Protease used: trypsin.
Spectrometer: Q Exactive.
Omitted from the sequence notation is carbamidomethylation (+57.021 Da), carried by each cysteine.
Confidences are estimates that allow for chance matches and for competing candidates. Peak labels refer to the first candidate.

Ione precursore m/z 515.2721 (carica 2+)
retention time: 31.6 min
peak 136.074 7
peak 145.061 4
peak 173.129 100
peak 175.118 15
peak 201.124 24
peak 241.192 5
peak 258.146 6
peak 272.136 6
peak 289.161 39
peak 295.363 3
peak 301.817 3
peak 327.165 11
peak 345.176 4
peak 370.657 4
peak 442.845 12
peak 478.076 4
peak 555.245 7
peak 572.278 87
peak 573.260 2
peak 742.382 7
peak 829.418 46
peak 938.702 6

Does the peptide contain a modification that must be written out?
Modifications to report: none.

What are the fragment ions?
175.118 (y1) | 289.161 (y2) | 572.278 (y5) | 742.382 (y7) | 829.418 (y8) | 201.124 (b2) | 345.176 (b4) | 272.136 (y2-17) | 555.245 (y5-17) | 327.165 (b4-18) | 173.129 (a2) | 145.061 (int SG) | 258.146 (int LSG)

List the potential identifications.
- SLSGLPADNR (prob. 0.99)

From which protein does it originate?
Major surface protein (HMPREF9195_00983, A0AA87NTL4, Treponema medium), residues 362 to 371.